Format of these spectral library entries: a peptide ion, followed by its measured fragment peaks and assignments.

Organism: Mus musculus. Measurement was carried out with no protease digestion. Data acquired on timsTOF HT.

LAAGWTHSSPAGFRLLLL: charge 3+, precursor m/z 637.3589
322.07	4	?
342.46	4	?
355.16	5	?
418.16	6	?
449.71	4	?
456.22	5	b9++
480.58	4	?
484.11	4	?
500.32	21	y9++
537.12	4	?
540.77	5	?
545.62	4	?
553.26	8	?
555.97	7	?
556.63	6	?
561.49	4	?
572.59	5	?
595.33	4	?
598.21	4	?
615.87	9	?
616.18	7	?
619.71	5	?
624.30	6	?
631.36	5	precursor-H2O+++
655.88	10	y12++
690.17	4	?
706.41	8	y13++
709.30	6	?
721.38	4	?
727.31	4	?
727.32	6	?
737.37	5	b7
741.39	9	?
763.42	6	?
774.03	5	?
776.90	6	b15++
791.46	5	?
797.93	24	?
798.84	4	?
799.45	8	y14++
806.93	5	?
826.41	4	?
827.96	28	y15++
828.46	40	y15++ M+1
831.55	10	y7
833.45	10	b16++
833.94	18	?
835.24	4	?
842.48	5	?
847.94	4	?
855.47	4	?
863.48	100	y16++
869.54	4	?
885.42	4	?
889.99	19	b17++
890.51	6	?
898.99	34	y17++
899.02	5	?
899.50	42	y17++ M+1
900.52	5	?
911.43	5	b9
999.62	5	?
999.64	8	y9
1086.66	5	y10
Match confidence: very high

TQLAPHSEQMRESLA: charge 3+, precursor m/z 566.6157
230.11	16	b2
230.53	6	?
261.06	7	?
285.63	6	?
324.67	5	b6++
341.55	5	?
343.20	12	b3
350.67	7	?
360.88	5	?
380.20	6	?
444.50	6	?
469.78	6	?
483.28	6	?
484.79	7	?
498.22	6	?
513.04	16	?
522.24	6	?
525.20	6	?
526.93	28	?
527.27	7	?
527.61	5	?
529.08	9	?
530.60	7	?
534.58	7	?
537.59	7	?
540.58	35	?
540.94	7	?
541.26	25	?
541.73	8	?
547.76	5	?
555.27	11	?
560.93	8	precursor-NH3+++
561.28	10	?
584.78	6	?
594.28	13	y10++
594.78	20	?
595.73	6	?
599.28	9	?
633.80	11	y11-H2O++
634.29	13	y11-NH3++
634.30	18	?
642.81	100	y11++
642.83	7	?
643.22	9	?
645.36	5	?
669.31	7	y12-H2O++
678.32	30	y12++
678.84	8	?
681.34	6	?
684.05	6	?
688.00	5	?
689.32	10	?
712.37	6	?
728.53	7	?
734.86	77	y13++
735.37	83	y13++ M+1
749.35	7	?
768.33	7	?
790.38	24	y14-NH3++
798.90	7	y14++
799.39	14	?
864.43	6	b8
912.01	6	?
1050.48	12	y9
Match confidence: very high

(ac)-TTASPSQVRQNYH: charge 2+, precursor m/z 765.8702
209.10	11	?
227.10	11	b2-H2O
227.11	10	?
255.11	10	?
270.14	10	?
298.14	31	b3-H2O
312.15	15	?
312.16	18	?
316.15	55	b3
319.14	10	y2
346.01	9	?
375.19	15	?
385.17	12	b4-H2O
385.18	23	?
385.19	18	?
394.17	16	?
399.12	9	?
403.18	72	b4
404.21	9	?
412.21	8	?
473.25	17	?
530.76	10	?
531.80	10	?
541.77	10	?
544.21	9	y4-NH3
544.60	9	?
552.29	11	?
556.26	10	y9-NH3++
556.27	14	?
564.78	100	y9++
572.29	9	?
593.80	8	?
608.29	40	y10++
608.80	57	y10++ M+1
625.66	11	?
643.81	23	y11++
644.83	9	?
655.40	8	?
665.86	11	?
686.32	9	?
694.34	17	y12++
695.34	30	?
707.30	8	?
717.34	24	y5
721.32	11	?
735.83	9	?
743.85	15	?
747.85	12	?
748.99	17	?
756.86	64	precursor-H2O++
757.35	43	precursor-NH3++
758.37	23	?
767.79	10	?
786.83	14	?
826.40	12	?
850.40	9	?
973.48	9	?
1048.50	15	?
1111.53	15	y9-NH3
1128.54	28	?
1128.55	14	y9
1128.57	12	?
1129.56	20	?
1375.67	11	b12
Match confidence: very high